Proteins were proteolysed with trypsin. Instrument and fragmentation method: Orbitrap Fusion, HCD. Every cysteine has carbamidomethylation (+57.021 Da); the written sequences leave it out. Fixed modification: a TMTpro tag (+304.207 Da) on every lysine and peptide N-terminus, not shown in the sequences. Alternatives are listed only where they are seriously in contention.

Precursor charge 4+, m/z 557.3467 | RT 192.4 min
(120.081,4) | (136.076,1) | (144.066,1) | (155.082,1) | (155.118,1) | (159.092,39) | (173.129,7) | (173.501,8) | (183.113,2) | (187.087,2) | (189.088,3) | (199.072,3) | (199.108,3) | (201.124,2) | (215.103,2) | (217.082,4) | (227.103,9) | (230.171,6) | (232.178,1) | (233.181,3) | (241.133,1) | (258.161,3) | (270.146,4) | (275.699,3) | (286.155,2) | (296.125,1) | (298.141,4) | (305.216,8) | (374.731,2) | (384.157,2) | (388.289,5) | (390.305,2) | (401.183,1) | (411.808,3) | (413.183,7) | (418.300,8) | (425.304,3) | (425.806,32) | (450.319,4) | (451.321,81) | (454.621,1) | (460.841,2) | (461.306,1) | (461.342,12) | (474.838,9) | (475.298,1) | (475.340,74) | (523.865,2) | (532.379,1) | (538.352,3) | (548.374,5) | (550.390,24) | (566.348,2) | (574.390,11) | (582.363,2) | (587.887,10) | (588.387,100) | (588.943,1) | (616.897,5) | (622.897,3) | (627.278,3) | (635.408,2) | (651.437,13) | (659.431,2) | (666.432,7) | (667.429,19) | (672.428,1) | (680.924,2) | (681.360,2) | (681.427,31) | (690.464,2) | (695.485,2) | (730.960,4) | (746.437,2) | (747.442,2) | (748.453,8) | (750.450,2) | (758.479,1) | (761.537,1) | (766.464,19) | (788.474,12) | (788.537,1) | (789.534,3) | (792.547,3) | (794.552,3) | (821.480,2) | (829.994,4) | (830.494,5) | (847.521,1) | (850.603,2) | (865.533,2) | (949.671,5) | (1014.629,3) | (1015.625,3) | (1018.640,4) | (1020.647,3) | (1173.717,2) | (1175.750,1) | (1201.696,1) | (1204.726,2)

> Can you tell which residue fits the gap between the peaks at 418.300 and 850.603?
Difference 432.303, in line with lysine (K) with a TMTpro tag (residue mass 432.302).

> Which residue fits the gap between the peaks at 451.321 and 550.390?
Gap 99.069: valine (V), residue mass 99.068.

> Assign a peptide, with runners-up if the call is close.
LKVPEWVDTVK
Match probability: 99%

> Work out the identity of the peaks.
imm. W 159.09; internal-TV-CO 173.13; internal-TV-H2O 183.11; internal-DT-CO 189.09; internal-DT-H2O 199.07; internal-PE-CO 199.11; internal-TV 201.12; internal-VD 215.10; internal-DT 217.08; internal-PE 227.10; internal-WV-CO 258.16; y2(2+) 275.70; internal-WV 286.16; intact tag 305.22; y4-H2O(2+) 374.73; a1 390.31; internal-WVD 401.18; internal-PEW 413.18; b1 418.30; b2(2+) 425.81; y1 451.32; b3(2+) 475.34; b4(2+) 523.87; y2-H2O 532.38; y2 550.39; b5(2+) 588.39; internal-PEWVD 627.28; y3 651.44; b6-H2O(2+) 672.43; b6(2+) 681.43; b7(2+) 730.96; y4-H2O 748.45; internal-KVPE 758.48; y4 766.46; b8(2+) 788.47; b9-H2O(2+) 829.99; b9-NH3(2+) 830.49; y5-H2O 847.52; b2 850.60; y5 865.53; b3 949.67